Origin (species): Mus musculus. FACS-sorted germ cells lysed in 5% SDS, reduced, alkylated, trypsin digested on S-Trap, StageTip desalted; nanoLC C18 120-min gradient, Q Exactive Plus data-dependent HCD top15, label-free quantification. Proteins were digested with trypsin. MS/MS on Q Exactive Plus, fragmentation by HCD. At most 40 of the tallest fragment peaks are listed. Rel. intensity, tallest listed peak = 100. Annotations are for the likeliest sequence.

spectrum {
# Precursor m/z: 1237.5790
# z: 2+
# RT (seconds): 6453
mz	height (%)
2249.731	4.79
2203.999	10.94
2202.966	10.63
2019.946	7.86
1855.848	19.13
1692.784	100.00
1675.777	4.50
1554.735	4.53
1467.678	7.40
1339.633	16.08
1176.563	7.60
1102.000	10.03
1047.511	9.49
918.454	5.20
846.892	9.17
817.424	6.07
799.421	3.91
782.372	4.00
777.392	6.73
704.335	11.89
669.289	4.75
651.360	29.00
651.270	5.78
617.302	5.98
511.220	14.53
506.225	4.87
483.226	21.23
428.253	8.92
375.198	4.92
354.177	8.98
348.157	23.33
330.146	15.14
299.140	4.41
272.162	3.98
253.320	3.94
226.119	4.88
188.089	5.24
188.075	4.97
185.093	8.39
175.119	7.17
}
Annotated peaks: 175.119 [y1+], 185.093 [internal PS], 226.119 [internal PQ], 272.162 [b3+], 330.146 [internal PSY-H2O], 348.157 [internal PSY], 354.177 [internal PQQ], 375.198 [y3+], 511.220 [internal PSYY], 617.302 [y5+], 704.335 [y6+], 782.372 [b7+], 799.421 [y7-H2O+], 817.424 [y7+], 846.892 [y14++], 918.454 [y8+], 1047.511 [y9+], 1102.000 [y18++], 1176.563 [y10+], 1339.633 [y11+], 1467.678 [y12+], 1675.777 [y14-NH3+], 1692.784 [y14+], 1855.848 [y15+], 2202.966 [y18+]
Top hit: SAIPSYYPQQYEETLSNQAER
Reliability: 0.99
Modified residues: none
Chemical formula: C108H160N28O39
Calculated mass: 2473.1397 Da
Precursor error: +1.5 ppm
Backbone bonds with an ion: 13 of 20
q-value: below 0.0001
Neutral mass: 2473.143 Da